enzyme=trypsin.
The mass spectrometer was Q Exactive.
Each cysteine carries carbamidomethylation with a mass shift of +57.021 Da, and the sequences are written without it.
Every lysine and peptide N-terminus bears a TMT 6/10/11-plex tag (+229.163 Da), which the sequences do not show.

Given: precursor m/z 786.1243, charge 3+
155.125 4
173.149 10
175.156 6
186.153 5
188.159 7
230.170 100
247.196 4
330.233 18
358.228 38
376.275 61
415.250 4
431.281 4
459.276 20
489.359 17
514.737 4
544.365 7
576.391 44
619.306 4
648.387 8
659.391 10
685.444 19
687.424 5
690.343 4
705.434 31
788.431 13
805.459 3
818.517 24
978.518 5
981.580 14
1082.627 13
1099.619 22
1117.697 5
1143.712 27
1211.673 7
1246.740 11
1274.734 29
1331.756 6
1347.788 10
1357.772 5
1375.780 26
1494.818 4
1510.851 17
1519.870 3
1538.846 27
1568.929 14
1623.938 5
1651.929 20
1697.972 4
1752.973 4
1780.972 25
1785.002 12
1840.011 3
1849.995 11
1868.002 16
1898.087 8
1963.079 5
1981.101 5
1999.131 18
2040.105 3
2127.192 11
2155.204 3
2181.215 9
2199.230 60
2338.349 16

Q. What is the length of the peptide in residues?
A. 14 residues long.

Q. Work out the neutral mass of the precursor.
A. The value is 2355.351 Da, the product of (m/z − 1.00728) and 3.

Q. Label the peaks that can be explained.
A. 376.275 is y1, 489.359 is y2, 576.391 is y3, 705.434 is y4, 818.517 is y5, 981.580 is y6, 1082.627 is y7, 1211.673 is y8, 1568.929 is y9, 1697.972 is y10, 1785.002 is y11, 1898.087 is y12, 1999.131 is y13, 358.228 is b1, 459.276 is b2, 659.391 is b4, 788.431 is b5, 1274.734 is b7, 1375.780 is b8, 1538.846 is b9, 1651.929 is b10, 1780.972 is b11, 1868.002 is b12, 1981.101 is b13, 687.424 is y4-H2O, 1357.772 is b8-H2O, 1849.995 is b12-H2O, 1963.079 is b13-H2O, 330.233 is a1, 431.281 is a2, 544.365 is a3, 1246.740 is a7, 1347.788 is a8, 1510.851 is a9, 1623.938 is a10, 1752.973 is a11, 1840.011 is a12, 230.170 is intact tag

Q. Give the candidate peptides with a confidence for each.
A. QTLSEKETYLESIK
Confidence: 99%
Lower-ranked matches: none close

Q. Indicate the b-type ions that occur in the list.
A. b1, b2, b4, b5, b7, b8, b9, b10, b11, b12 and b13.

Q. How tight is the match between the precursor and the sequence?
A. From the calculated m/z, 786.1241, an error of +0.2 ppm follows.

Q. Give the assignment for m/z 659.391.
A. The peak at m/z 659.391 is assigned to b4, which represents the first 4 residues (QTLS), charge 1+.